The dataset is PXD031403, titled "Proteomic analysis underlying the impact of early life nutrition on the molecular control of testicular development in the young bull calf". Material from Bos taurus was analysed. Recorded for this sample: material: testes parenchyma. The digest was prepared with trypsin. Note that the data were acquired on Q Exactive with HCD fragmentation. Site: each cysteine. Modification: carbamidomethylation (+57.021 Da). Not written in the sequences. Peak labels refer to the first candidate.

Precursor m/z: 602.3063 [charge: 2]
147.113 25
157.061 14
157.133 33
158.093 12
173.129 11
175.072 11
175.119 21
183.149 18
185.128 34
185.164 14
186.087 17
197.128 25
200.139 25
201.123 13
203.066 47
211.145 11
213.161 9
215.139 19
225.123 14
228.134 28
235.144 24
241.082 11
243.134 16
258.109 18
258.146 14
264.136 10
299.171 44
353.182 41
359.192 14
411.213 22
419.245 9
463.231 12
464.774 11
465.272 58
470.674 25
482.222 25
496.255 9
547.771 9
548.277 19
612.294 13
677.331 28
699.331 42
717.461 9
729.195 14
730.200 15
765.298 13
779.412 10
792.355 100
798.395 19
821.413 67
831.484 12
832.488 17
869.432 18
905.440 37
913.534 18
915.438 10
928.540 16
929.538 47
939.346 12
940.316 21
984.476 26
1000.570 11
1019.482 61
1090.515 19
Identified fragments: [(175.119, "y1+"), (419.245, "y3+"), (677.331, "y5+"), (792.355, "y6+"), (905.440, "y7+"), (1019.482, "y8+"), (1090.515, "y9+"), (185.128, "b2+"), (299.171, "b3+"), (158.093, "y1-NH3+"), (157.133, "a2+")]
Interpretation: LANIDEEMLR, 0.99
Mods: none; Molecular formula: C50H86N14O18S; Bonds covered: 7 of 9; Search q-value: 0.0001; Source protein: Arginine--tRNA ligase, cytoplasmic (RARS1, A7YW98); Protein's organism: Bos taurus; Precursor neutral mass: 1202.598 Da